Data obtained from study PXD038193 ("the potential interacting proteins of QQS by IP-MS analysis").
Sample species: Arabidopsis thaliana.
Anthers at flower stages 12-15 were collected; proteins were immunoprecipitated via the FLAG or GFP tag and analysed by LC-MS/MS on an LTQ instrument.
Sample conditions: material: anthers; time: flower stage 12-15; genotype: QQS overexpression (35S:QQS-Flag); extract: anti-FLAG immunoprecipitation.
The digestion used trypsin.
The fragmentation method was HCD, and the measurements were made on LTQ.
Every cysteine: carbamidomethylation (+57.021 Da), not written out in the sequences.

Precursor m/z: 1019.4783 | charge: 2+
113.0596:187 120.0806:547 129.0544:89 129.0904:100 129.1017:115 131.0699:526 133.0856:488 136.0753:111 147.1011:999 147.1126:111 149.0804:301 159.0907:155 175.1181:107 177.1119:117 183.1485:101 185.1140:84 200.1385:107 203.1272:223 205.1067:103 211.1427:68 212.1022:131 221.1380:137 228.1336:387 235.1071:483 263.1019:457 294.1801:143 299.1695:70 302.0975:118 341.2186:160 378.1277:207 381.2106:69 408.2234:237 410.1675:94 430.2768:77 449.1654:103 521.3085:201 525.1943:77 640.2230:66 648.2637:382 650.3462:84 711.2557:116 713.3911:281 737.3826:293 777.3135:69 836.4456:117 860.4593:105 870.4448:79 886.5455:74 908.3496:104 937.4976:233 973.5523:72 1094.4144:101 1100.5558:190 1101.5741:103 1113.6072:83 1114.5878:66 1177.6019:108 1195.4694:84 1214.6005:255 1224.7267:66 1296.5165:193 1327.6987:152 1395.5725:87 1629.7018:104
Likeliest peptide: DFFDDALNYTVSELNFK (very strong)
Modifications: none
Mass error: +2.6 ppm
Explained intensity: 40%
Bonds covered: 15 of 16
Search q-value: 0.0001
Precursor neutral mass: 2036.942 Da
Peak labels:
mz,ion
120.0806,Imm-F
129.1017,y1-H2O
136.0753,Imm-Y
147.1126,y1
235.1071,a2
263.1019,b2
294.1801,y2
299.1695,internal ALN
302.0975,internal DDA
378.1277,internal FDD
408.2234,y3
410.1675,b3
449.1654,internal FDDA
521.3085,y4
525.1943,b4
640.2230,b5
650.3462,y5
711.2557,b6
737.3826,y6
836.4456,y7
937.4976,y8
1100.5558,y9
1214.6005,y10
1327.6987,y11